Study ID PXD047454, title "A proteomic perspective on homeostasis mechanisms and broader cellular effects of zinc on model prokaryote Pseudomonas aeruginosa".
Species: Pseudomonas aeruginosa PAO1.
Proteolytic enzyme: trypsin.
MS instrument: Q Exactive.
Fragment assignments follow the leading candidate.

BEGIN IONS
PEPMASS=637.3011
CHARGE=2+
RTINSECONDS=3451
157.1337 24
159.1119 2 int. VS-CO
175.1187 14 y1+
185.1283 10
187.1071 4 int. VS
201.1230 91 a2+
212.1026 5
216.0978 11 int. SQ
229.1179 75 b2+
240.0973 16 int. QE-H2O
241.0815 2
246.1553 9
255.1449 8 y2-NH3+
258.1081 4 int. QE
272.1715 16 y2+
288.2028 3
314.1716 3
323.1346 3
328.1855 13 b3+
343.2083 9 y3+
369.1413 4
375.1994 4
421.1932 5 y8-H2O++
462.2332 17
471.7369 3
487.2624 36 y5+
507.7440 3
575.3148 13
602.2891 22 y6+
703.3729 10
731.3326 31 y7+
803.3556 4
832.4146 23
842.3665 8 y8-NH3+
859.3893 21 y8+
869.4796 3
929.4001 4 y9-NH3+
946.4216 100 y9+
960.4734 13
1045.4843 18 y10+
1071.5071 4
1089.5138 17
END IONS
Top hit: DLVSQEDGSAPR, secure
Modified residues: none; Theoretical neutral mass: 1272.5946 Da; Precursor error: -5.5 ppm; Intensity explained: 74%; Bonds covered: 9 of 11; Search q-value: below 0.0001; Species: Pseudomonas aeruginosa; Precursor neutral mass: 1272.588 Da